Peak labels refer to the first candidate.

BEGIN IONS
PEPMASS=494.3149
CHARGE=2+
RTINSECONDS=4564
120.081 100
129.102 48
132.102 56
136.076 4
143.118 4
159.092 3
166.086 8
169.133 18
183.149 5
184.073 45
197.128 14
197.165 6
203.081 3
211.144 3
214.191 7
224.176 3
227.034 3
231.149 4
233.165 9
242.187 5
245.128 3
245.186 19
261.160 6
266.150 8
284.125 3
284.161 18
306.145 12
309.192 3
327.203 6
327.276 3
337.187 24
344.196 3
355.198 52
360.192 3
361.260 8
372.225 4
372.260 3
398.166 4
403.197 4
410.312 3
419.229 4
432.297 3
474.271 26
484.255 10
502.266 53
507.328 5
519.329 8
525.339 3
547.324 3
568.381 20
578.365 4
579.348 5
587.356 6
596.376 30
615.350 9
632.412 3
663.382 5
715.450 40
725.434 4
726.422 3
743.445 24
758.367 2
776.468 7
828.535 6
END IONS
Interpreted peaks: 120.08 [imm(F)], 132.10 [y1+], 211.14 [b4-NH3++], 214.19 [a2+], 224.18 [b2-H2O+], 242.19 [b2+], 245.19 [y2+], 266.15 [internal PVS-H2O], 284.16 [internal PVS], 306.15 [internal SAF], 355.20 [internal PVSA], 372.23 [b7++], 419.23 [internal SAFL], 502.27 [internal PVSAF], 507.33 [b5-H2O+], 525.34 [b5+], 568.38 [a6+], 578.37 [b6-H2O+], 579.35 [b6-NH3+], 596.38 [b6+], 615.35 [internal PVSAFL], 715.45 [a7+], 725.43 [b7-H2O+], 726.42 [b7-NH3+], 743.45 [b7+]
Ranking:
- KIPVSAFLL: 0.99
Elemental formula: C49H82N10O11
Matched intensity: 60%
Source protein: Anterior gradient protein 2 homolog (AGR2, O95994)
Location: 3-11
Protein's organism: Homo sapiens
Residues whose order the peaks leave open: K1-I2, P3-S5

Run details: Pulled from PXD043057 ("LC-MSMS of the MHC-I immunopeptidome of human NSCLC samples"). Origin (species): Homo sapiens. No protease was used to prepare these peptides. MS used: orbitrap.